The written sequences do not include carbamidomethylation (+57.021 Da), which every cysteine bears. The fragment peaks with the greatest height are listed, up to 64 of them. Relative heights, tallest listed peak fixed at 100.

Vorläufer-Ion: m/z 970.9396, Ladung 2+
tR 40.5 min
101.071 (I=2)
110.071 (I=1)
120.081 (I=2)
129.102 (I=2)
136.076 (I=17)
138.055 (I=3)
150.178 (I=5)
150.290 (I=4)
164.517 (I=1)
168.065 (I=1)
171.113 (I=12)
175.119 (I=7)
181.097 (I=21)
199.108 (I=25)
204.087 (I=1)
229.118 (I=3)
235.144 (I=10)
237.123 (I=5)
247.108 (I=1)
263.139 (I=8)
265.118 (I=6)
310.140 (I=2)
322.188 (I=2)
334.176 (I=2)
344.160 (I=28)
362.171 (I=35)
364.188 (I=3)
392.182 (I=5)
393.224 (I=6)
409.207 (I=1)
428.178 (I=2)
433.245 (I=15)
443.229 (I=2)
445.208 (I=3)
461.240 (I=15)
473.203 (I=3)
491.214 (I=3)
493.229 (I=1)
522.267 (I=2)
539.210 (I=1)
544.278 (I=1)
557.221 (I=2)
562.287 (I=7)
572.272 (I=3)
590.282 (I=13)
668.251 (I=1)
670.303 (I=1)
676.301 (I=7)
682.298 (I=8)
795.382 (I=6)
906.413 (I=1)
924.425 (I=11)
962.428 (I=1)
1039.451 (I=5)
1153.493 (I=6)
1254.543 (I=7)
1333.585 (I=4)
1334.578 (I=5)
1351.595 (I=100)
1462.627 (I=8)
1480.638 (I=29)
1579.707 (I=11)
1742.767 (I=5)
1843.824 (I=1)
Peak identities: 175.12 = y1 +R, 322.19 = y2 +F, 393.22 = y3 +A, 522.27 = y4 +E, 682.30 = y5 +C, 795.38 = y6 +I, 924.43 = y7 +E, 1039.45 = y8 +D, 1153.49 = y9 +N, 1254.54 = y10 +T, 1351.60 = y11 +P, 676.30 = y11^2, 1480.64 = y12 +E, 1579.71 = y13 +V, 1742.77 = y14 +Y, 1843.82 = y15 +T, 199.11 = b2 +PT, 362.17 = b3 +Y, 461.24 = b4 +V, 590.28 = b5 +E, 906.41 = y7-H2O, 1333.59 = y11-H2O, 1334.58 = y11-NH3, 1462.63 = y12-H2O, 181.10 = b2-H2O, 344.16 = b3-H2O, 443.23 = b4-H2O, 572.27 = b5-H2O, 171.11 = a2, 334.18 = a3, 433.25 = a4, 562.29 = a5, 962.43 = precursor-NH3^2, 229.12 = internal VE, 235.14 = internal YV-CO, 237.12 = internal TY-CO, 247.11 = internal TY-H2O, 263.14 = internal YV, 265.12 = internal TY, 364.19 = internal TYV, 392.18 = internal YVE, 428.18 = internal PTND, 493.23 = internal TYVE, 557.22 = internal PTNDE, 670.30 = internal PTNDEI, 120.08 = imm(F), 136.08 = imm(Y)
Sequence: PTYVEPTNDEICEAFR (99%)
Calculated monoisotopic mass: 1939.8622 Da; Precursor mass error: +1.3 ppm; Matched intensity: 93%; Cleavages seen: 15 of 15; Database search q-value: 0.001; Observed mass: 1939.865 Da; Residues whose order the peaks leave open: none

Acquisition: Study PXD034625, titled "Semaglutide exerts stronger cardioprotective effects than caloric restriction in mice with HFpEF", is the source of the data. Species sampled: Mus musculus. The sample: material: blood plasma. Enzyme: trypsin. How were the ions fragmented? By HCD.